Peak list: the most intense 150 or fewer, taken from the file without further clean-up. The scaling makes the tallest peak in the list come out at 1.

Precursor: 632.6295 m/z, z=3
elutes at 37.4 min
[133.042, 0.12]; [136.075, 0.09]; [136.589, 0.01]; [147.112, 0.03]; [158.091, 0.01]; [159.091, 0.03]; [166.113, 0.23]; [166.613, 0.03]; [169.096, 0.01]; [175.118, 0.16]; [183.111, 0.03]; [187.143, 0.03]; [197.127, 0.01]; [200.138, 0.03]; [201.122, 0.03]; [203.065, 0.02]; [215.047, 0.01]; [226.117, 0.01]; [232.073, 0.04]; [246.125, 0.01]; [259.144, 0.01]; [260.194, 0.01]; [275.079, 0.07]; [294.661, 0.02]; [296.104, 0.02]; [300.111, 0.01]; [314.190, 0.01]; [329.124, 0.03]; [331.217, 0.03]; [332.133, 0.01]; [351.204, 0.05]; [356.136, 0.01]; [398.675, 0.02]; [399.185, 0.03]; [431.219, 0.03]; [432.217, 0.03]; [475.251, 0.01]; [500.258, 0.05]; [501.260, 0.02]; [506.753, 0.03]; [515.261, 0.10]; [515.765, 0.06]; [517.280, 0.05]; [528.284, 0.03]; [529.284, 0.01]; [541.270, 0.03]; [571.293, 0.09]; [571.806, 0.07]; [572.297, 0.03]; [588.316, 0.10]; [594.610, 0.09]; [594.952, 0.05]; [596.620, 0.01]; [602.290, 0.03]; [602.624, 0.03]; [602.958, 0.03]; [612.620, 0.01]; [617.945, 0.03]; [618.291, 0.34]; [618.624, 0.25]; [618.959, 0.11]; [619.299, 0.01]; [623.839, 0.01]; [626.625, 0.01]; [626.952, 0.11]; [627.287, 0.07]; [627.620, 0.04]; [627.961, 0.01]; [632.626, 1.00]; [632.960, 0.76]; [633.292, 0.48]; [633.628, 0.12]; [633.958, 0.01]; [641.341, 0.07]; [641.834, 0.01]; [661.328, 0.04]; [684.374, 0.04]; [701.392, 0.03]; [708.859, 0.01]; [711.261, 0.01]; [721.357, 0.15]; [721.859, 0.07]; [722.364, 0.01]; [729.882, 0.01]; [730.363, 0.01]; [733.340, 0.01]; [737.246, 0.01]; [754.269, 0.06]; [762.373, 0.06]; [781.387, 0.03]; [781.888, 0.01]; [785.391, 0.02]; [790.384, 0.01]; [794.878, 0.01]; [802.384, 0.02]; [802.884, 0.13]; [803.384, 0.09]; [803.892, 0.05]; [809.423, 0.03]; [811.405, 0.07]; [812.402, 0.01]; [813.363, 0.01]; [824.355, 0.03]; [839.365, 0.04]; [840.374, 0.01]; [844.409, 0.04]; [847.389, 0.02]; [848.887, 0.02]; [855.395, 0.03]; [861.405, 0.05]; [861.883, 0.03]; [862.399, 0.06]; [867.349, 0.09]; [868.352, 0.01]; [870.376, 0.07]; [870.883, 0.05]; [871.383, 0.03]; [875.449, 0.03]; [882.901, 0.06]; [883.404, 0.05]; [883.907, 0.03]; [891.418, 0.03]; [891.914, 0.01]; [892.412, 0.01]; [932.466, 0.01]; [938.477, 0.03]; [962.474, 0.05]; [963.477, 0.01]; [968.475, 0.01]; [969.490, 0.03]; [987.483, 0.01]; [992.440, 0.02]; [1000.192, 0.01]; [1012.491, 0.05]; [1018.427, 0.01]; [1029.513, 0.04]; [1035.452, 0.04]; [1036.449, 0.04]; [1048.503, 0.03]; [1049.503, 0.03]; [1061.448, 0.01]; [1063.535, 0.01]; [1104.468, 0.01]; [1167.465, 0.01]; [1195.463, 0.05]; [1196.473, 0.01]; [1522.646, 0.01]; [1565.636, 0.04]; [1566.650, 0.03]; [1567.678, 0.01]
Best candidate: (carb)-AC(cam)YC(cam)RIPAC(cam)IAGERR
Certainty: firm, 99%
PTMs: carbamylation on the N-terminus, carbamidomethylation on C2, carbamidomethylation on C4 and carbamidomethylation on C9
Chemical formula: C76H126N28O23S3
Theoretical neutral mass: 1894.8713 Da
Share of listed intensity explained: 70%
Bond coverage: 11 of 14
From protein: Neutrophil defensin 1 (DEFA1, P59665)
Position in protein: 65-79
Taxon: Homo sapiens
Precursor neutral mass: 1894.867 Da
Order not fixed by the main ion series: Y3-R5, G12-E13
Peak annotations: 133.042 = imm(C(cam)), 136.075 = imm(Y), 158.091 = y1-NH3, 166.113 = y2++, 166.613 = y2++ 13C, 169.096 = int. PA, 175.118 = y1, 232.073 = int. AC(cam), 259.144 = y4++, 275.079 = b2, 294.661 = y5++, 314.190 = y2-NH3, 329.124 = int. PAC(cam), 331.217 = y2, 351.204 = y6++, 431.219 = y7++, 500.258 = y4-NH3, 501.260 = y4-NH3 13C, 506.753 = y9-NH3++, 515.261 = y9++, 515.765 = y9++ 13C, 517.280 = y4, 541.270 = y13+++, 571.293 = y5-NH3, 571.806 = y10++, 572.297 = y5-NH3 13C, 588.316 = y5, 594.610 = y14+++, 626.625 = precursor-H2O+++, 626.952 = precursor-NH3+++, 627.287 = precursor-NH3+++ 13C, 627.620 = precursor-NH3+++ 13C2, 632.626 = precursor+++, 632.960 = precursor+++ 13C, 633.292 = precursor+++ 13C2, 633.628 = precursor+++ 13C3, 641.341 = y11-NH3++, 684.374 = y6-NH3, 701.392 = y6, 721.357 = y12-NH3++, 721.859 = y12-NH3++ 13C, 722.364 = y12-NH3++ 13C2, 737.246 = b5-NH3, 754.269 = b5, 802.384 = y13-H2O++, 802.884 = y13-NH3++, 803.384 = y13-NH3++ 13C, 803.892 = y13-NH3++ 13C2, 811.405 = y13++, 844.409 = y7-NH3, 867.349 = b6, 868.352 = b6 13C, 882.901 = y14-NH3++, 883.404 = y14-NH3++ 13C, 883.907 = y14-NH3++ 13C2, 891.418 = y14++, 891.914 = y14++ 13C, 892.412 = y14++ 13C2, 932.466 = y8, 1012.491 = y9-NH3, 1018.427 = b8-NH3, 1029.513 = y9, 1035.452 = b8, 1036.449 = b8 13C, 1195.463 = b9, 1196.473 = b9 13C, 1565.636 = b13, 1566.650 = b13 13C

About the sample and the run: Material from Homo sapiens was analysed. Fragmentation: HCD.